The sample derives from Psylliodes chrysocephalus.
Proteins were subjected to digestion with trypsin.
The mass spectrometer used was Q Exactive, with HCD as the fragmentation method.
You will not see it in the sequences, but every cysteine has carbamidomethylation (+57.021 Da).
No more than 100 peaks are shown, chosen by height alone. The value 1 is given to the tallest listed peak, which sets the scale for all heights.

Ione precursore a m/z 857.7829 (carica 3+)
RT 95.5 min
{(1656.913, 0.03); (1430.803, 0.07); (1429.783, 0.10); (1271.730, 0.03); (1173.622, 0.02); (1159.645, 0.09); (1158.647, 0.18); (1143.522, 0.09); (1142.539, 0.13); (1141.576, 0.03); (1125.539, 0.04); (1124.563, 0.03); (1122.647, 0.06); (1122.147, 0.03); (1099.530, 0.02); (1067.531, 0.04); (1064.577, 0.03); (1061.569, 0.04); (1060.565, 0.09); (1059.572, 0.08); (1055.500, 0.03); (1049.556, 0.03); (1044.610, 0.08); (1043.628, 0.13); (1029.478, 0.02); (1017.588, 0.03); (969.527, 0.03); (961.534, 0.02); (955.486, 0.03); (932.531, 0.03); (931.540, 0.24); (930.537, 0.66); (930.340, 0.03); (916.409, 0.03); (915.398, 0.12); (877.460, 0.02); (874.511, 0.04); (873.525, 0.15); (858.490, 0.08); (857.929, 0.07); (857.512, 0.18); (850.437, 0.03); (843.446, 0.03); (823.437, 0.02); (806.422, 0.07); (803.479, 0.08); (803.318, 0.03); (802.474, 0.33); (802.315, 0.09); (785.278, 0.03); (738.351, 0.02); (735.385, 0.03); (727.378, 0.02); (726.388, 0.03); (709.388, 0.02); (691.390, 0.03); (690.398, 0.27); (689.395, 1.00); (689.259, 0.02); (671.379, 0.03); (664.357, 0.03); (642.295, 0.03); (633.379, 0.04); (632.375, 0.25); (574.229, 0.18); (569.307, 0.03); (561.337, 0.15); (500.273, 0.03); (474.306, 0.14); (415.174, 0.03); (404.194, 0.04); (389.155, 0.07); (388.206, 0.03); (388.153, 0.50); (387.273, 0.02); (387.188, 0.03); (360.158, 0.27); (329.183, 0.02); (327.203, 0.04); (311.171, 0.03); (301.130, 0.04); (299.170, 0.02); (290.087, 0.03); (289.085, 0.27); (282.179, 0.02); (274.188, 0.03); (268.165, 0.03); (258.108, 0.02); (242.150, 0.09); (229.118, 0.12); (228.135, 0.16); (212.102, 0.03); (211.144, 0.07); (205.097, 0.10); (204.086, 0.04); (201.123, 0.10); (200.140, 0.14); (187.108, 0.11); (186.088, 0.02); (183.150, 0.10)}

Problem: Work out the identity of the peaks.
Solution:
274.188 y2+
387.273 y3+
474.306 y4+
561.337 y5+
632.375 y6+
689.395 y7+
802.474 y8+
873.525 y9+
930.537 y10+
1043.628 y11+
1158.647 y12+
1271.730 y13+
1429.783 y15+
1656.913 y17+
289.085 b2+
388.153 b3+
574.229 b4+
802.315 b6+
915.398 b7+
1142.539 b9+
671.379 y7-H2O+
785.278 b6-NH3+
360.158 a3+
200.140 internal-NL-CO
201.123 internal-SI
228.135 internal-NL
229.118 internal-LD
242.150 internal-IGA
299.170 internal-GAIG
301.130 internal-WN
329.183 internal-IGAS
387.188 internal-GTLD
415.174 internal-WNN
290.087 b2+ M+1
389.155 b3+ M+1
633.379 y6+ M+1
690.398 y7+ M+1
803.318 b6+ M+1
803.479 y8+ M+1
916.409 b7+ M+1
931.540 y10+ M+1
1159.645 y12+ M+1

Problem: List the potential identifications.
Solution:
- [Acetyl]-MDVWNNLNLGTLDIGAIGASSIVR: 99%

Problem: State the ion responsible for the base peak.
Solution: m/z 689.395 represents y7+, namely the last 7 residues (GASSIVR), charge 1+.

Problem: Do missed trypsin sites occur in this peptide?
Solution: No site was missed.

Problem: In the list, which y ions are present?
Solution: y2, y3, y4, y5, y6, y7, y8, y9, y10, y11, y12, y13, y15 and y17.